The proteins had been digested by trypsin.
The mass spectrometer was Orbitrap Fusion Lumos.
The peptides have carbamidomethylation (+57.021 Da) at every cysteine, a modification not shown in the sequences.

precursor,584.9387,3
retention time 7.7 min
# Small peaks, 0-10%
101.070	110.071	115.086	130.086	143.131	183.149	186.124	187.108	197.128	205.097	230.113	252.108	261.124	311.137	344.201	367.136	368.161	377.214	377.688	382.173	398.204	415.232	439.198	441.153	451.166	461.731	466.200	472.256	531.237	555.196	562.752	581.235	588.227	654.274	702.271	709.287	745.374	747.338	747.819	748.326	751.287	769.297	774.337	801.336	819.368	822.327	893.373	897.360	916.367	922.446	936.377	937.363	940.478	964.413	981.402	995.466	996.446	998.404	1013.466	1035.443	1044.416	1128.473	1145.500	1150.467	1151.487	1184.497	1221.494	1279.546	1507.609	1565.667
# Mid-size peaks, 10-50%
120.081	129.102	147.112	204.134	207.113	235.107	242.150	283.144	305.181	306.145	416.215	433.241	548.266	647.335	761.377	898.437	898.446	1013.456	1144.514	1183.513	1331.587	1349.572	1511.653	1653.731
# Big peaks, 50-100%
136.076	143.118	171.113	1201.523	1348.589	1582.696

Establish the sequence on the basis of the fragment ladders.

Precursor at m/z 584.9387 and 3+, hence neutral mass 1751.794 Da.

y series, read from the C-terminus, starting from water plus a proton (19.018):
y1 147.112: +128.094 = K
y2 204.134: +57.022 = G
y3 305.181: +101.047 = T
y4 433.241: +128.060 = Q
y5 548.266: +115.025 = D
y6 647.335: +99.069 = V
y7 761.377: +114.042 = N
y8 898.437: +137.060 = H
y9 1013.466: +115.029 = D
y11 1201.523: +188.057 = a mass that would fit G + M
y12 1348.589: +147.066 = F
y13 1511.653: +163.064 = Y
y14 1582.696: +71.043 = A
y15 1653.731: +71.035 = A
Last y ion to whole peptide (MH+): 99.07 = V

In the b series, reading runs from the N-terminus and begins at a proton (1.007):
b2 171.113: +170.106 = a mass that would fit A + V, or G + L/I
b3 242.150: +71.037 = A

The steps fix VAAYF[gap 188.057]DHNVDQTGK, where a mass stands for residues that they leave open.

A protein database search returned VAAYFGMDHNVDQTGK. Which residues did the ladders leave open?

GM weighs 188.062, for the gap of 188.057.
Whole peptide: calculated 1751.794 Da, measured 1751.794.

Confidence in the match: 0.99
Assigned peaks: 101.070 imm(Q); 110.071 imm(H); 120.081 imm(F); 129.102 y1-H2O; 130.086 y1-NH3; 136.076 imm(Y); 143.118 a2; 147.112 y1; 171.113 b2; 186.124 y2-H2O; 187.108 y2-NH3; 204.134 y2; 205.097 FG internal; 207.113 AY-CO internal; 230.113 QT internal; 235.107 AY internal; 242.150 b3; 252.108 HN internal; 283.144 YF-CO internal; 305.181 y3; 306.145 AAY internal; 311.137 YF internal; 367.136 DHN internal; 368.161 YFG internal; 382.173 AYF internal; 415.232 y4-H2O; 416.215 y4-NH3; 433.241 y4; 439.198 AYFG internal; 441.153 GMDH internal; 451.166 FGMD internal; 531.237 y5-NH3; 548.266 y5; 647.335 y6; 747.819 y13-NH3^2; 748.326 y13-NH3^2+i; 761.377 y7; 898.437 y8; 1013.466 y9; 1183.513 y11-H2O; 1184.497 y11-NH3; 1201.523 y11; 1348.589 y12; 1511.653 y13; 1565.667 y14-NH3; 1582.696 y14; 1653.731 y15